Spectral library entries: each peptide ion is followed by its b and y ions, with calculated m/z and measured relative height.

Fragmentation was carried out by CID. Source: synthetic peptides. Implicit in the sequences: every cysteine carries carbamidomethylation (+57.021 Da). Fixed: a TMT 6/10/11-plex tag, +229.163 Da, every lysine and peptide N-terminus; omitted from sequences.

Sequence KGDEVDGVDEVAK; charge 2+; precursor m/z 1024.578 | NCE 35
376.2757 [7] y1+
447.3128 [8] y2+
546.3813 [6] y3+
551.8109 [3] b6++
587.4281 [7] b1+
644.4496 [2] b2+
675.4238 [35] y4+
687.3693 [3] b9++
751.8906 [7] b10++
759.4765 [42] b3+
790.4508 [7] y5+
801.4248 [2] b11++
836.9434 [3] b12++
888.5191 [7] b4+
889.5192 [4] y6+
946.5406 [100] y7+
987.5875 [7] b5+
1061.5676 [5] y8+
1102.6145 [88] b6+
1159.6359 [3] b7+
1160.6360 [7] y9+
1258.7043 [5] b8+
1289.6786 [22] y10+
1373.7313 [33] b9+
1404.7056 [1] y11+
1461.7271 [10] y12+
1502.7739 [6] b10+
1601.8423 [7] b11+
1672.8794 [5] b12+

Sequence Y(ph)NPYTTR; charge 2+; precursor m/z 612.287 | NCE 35
175.1190 [6] y1+
276.1666 [19] y2+
376.1903 [5] y6++
377.2143 [55] y3+
473.1999 [14] b1+
540.2776 [11] y4+
587.2428 [52] b2+
637.3304 [29] y5+
684.2955 [9] b3+
751.3734 [16] y6+
847.3589 [100] b4+
948.4066 [11] b5+
1049.4542 [10] b6+

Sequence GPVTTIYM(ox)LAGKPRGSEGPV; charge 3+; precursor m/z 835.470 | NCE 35
685.4082 [20] b5+
798.4105 [100] y8+
853.9585 [40] y14++
1212.6898 [40] y10+

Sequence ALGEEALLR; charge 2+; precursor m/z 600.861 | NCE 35
175.1190 [13] y1+
288.2030 [5] y2+
301.2073 [45] b1+
365.7083 [5] y6++
401.2871 [6] y3+
414.2914 [33] b2+
471.3128 [21] b3+
472.3242 [100] y4+
600.3555 [1] b4+
601.3668 [3] y5+
729.3980 [95] b5+
730.4094 [24] y6+
787.4308 [53] y7+
800.4351 [83] b6+
900.5149 [56] y8+
913.5192 [99] b7+
1026.6033 [50] b8+

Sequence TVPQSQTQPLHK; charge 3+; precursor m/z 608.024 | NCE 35
257.1710 [27] y2++
313.7130 [7] y3++
331.2179 [5] b1+
362.2394 [51] y4++
376.2757 [36] y1+
426.2687 [6] y5++
430.2863 [39] b2+
476.7925 [7] y6++
513.3347 [39] y2+
527.3391 [3] b3+
584.3378 [7] y8++
626.4187 [10] y3+
655.3976 [25] b4+
696.8935 [11] y10++
723.4715 [100] y4+
742.4297 [8] b5+
746.4277 [5] y11++
851.5300 [2] y5+
870.4882 [14] b6+
952.5778 [5] y6+
971.5359 [9] b7+
1099.5945 [21] b8+
1309.7313 [3] b10+

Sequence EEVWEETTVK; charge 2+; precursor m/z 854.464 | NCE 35
359.2128 [29] b1+
376.2757 [76] y1+
475.3441 [27] y2+
488.2554 [92] b2+
576.3918 [32] y3+
587.3238 [78] b3+
677.4395 [66] y4+
773.4031 [49] b4+
806.4821 [58] y5+
902.4457 [59] b5+
935.5247 [55] y6+
1031.4883 [57] b6+
1121.6040 [100] y7+
1132.5360 [22] b7+
1220.6724 [44] y8+
1233.5836 [18] b8+
1332.6521 [17] b9+
1349.7150 [26] y9+

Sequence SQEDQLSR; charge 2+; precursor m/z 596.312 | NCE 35
175.1190 [3] y1+
262.1510 [1] y2+
317.2022 [2] b1+
375.2350 [1] y3+
445.2608 [5] b2+
503.2936 [90] y4+
574.3034 [28] b3+
618.3206 [11] y5+
689.3303 [100] b4+
747.3632 [2] y6+
817.3889 [11] b5+
875.4218 [4] y7+
930.4730 [12] b6+
1017.5050 [8] b7+

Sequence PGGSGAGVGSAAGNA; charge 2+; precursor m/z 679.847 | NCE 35
204.0979 [2] y2+
261.1194 [8] y3+
332.1565 [12] y4+
384.2444 [4] b2+
403.1936 [6] y5+
441.2659 [9] b3+
490.2256 [4] y6+
528.2979 [8] b4+
547.2471 [35] y7+
585.3194 [5] b5+
646.3155 [6] y8+
656.3565 [29] b6+
703.3369 [14] y9+
713.3780 [11] b7+
774.3741 [2] y10+
812.4464 [100] b8+
831.3955 [4] y11+
869.4678 [18] b9+
918.4276 [2] y12+
956.4999 [20] b10+
975.4490 [1] y13+
1027.5370 [41] b11+
1098.5741 [32] b12+
1155.5956 [14] b13+

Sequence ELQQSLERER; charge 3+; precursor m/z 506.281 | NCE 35
175.1190 [30] y1+
230.6350 [56] y3++
304.1616 [16] y2+
351.6983 [5] y5++
359.2128 [38] b1+
459.2436 [5] y7++
460.2627 [9] y3+
472.2969 [78] b2+
523.2729 [6] y8++
579.8149 [34] y9++
589.3052 [9] y4+
600.3555 [79] b3+
607.3406 [60] b8++
671.8618 [100] b9++
702.3893 [6] y5+
728.4140 [17] b4+
789.4213 [6] y6+
815.4460 [14] b5+
917.4799 [1] y7+
928.5301 [4] b6+
1057.5728 [19] b7+